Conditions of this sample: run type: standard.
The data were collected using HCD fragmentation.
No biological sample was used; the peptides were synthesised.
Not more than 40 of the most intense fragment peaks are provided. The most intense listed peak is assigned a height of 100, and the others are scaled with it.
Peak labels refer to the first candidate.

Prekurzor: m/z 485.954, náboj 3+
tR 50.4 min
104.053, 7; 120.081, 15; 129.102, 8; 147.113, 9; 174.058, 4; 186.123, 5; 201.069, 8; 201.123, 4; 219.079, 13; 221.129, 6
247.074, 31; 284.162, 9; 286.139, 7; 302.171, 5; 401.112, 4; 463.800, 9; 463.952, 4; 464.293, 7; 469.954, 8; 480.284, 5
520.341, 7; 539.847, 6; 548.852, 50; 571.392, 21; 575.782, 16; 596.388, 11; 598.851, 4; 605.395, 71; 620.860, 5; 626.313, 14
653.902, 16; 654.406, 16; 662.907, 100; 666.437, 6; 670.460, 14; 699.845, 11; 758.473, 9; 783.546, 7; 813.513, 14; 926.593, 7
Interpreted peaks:
ion	m/z
y1 +K	147.113
y5	666.437
y6 +F	813.513
y7 +L	926.593
y7^2+	463.800
y8^2+ +L	520.341
y9^2+ +G	548.852
y10^2+ +L	605.395
y11^2+ +D	662.907
b2 +MD	247.074
y1-H2O	129.102
y11-H2O^2+	653.902
a2	219.079
internal DLG	286.139
imm M	104.053
imm F	120.081
y11-H2O^2+ isotope	654.406
Likeliest peptide: MDLGLLFLRLHK
Assignment confidence: 99%
Chemical formula: C68H114N18O15S
Calculated monoisotopic mass: 1454.8432 Da
Measured neutral mass: 1454.840 Da
Residues whose order the peaks leave open: L8-H11